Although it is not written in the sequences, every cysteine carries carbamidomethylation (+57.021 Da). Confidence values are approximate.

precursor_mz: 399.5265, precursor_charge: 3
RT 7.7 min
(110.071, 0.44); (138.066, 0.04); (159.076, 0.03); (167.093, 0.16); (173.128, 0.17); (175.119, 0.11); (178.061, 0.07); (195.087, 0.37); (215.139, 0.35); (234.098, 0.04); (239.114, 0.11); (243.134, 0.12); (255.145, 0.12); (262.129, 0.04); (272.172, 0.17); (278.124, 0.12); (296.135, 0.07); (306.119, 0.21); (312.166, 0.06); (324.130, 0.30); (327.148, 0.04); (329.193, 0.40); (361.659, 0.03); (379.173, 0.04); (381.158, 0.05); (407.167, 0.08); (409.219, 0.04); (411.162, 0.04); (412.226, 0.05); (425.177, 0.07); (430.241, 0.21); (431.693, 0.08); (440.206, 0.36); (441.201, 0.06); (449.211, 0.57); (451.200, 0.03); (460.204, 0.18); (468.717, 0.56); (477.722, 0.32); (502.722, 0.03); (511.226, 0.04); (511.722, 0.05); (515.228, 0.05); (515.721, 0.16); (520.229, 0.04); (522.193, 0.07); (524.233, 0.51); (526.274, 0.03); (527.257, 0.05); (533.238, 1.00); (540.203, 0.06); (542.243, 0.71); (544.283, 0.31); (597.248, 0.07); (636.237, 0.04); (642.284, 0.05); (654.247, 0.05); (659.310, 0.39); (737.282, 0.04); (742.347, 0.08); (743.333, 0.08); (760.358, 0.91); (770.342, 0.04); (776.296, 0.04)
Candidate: unknown
Observed mass: 1195.558 Da

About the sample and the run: Recorded for this sample: material: biological traces on historical clothing; extract: SDS-PAGE single band, trypsin digest. Protease for the digest: trypsin. The mass spectrometer used for acquisition was Orbitrap Astral.